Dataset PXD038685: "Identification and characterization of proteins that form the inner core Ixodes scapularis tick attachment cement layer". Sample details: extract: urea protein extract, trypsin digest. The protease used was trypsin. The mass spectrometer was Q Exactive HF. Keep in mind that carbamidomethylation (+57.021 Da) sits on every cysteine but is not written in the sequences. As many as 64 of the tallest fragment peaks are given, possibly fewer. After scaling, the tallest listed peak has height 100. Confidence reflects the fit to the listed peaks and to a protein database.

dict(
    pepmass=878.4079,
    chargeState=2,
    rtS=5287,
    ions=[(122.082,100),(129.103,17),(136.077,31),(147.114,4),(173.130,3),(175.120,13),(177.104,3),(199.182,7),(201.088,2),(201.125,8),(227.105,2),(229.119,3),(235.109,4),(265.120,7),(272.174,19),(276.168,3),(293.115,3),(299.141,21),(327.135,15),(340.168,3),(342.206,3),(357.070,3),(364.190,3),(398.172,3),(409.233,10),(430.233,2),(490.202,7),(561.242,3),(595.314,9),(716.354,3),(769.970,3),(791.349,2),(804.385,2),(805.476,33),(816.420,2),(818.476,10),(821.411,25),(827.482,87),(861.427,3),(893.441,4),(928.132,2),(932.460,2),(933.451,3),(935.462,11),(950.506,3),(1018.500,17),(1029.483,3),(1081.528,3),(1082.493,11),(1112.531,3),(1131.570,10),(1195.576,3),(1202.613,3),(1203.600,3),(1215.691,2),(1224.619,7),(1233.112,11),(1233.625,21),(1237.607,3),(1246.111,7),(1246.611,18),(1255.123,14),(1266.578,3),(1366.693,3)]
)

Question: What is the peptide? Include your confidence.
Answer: YYYALM[+15.9949]NPEWHPR (0.99)

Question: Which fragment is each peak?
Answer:
m/z 136.08: Imm-Y
m/z 175.12: y1
m/z 272.17: y2
m/z 299.14: a2
m/z 327.14: b2
m/z 398.17: int YYA
m/z 409.23: y3
m/z 490.20: b3
m/z 561.24: b4
m/z 595.31: y4
m/z 791.35: b12^2+
m/z 804.39: y6-17
m/z 821.41: y6
m/z 935.46: y7
m/z 1082.49: y8
m/z 1131.57: y9-64
m/z 1195.58: y9
m/z 1202.61: y10-64

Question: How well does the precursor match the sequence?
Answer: +7.8 ppm, based on a calculated m/z of 878.4010.

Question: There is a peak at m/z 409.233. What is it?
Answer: For m/z 409.233, the assignment is y3: the last 3 residues (HPR), charge 1+.

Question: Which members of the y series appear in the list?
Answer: y1, y2, y3, y4, y6, y7, y8 and y9.

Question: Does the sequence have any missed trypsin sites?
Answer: No site was missed.